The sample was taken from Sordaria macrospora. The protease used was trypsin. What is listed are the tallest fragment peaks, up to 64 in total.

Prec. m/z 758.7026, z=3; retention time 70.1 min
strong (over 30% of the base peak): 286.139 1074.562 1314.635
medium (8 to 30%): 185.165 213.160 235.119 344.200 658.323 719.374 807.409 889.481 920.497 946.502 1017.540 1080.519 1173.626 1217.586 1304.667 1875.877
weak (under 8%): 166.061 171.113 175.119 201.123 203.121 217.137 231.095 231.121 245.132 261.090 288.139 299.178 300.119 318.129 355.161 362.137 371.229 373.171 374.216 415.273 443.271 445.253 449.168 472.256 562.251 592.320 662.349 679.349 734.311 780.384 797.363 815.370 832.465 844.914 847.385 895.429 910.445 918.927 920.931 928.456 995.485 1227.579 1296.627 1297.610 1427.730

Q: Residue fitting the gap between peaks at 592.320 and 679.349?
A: Between the peaks lies a gap of 87.029, matching serine (S), for which the residue mass is 87.032.

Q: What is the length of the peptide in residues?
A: A total of 21 residues.

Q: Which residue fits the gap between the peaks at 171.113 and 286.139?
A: Spacing 115.026 -> aspartate (D), residue mass 115.027.

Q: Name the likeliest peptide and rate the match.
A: IGDLSTEMIPHC[Carbamidomethyl]IQSFAGAAR, 0.99

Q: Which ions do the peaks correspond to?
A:
* 1314.64 = y12
* 286.14 = b3
* 1080.52 = y10
* 1875.88 = y17
* 1217.59 = y11
* 920.50 = y9
* 807.41 = y8
* 679.35 = y7
* 449.17 = int STEM
* 318.13 = int STE
* 171.11 = b2
* 1427.73 = y13
* 1297.61 = y12-NH3
* 362.14 = int TEM
* 445.25 = y5
* 373.17 = int GDLS
* 592.32 = y6
* 374.22 = y4
* 300.12 = int STE-H2O
* 175.12 = y1
* 847.39 = b8
* 1296.63 = y12-H2O
Likely also present: VLMVGAGGIGC[Carbamidomethyl]ELLK (2+), giving b2 213.16, b3 344.20, b4 443.27, y5 662.35, y6 719.37, y8 889.48, y9 946.50, y10 1017.54, y11 1074.56, y12 1173.63, y13 1304.67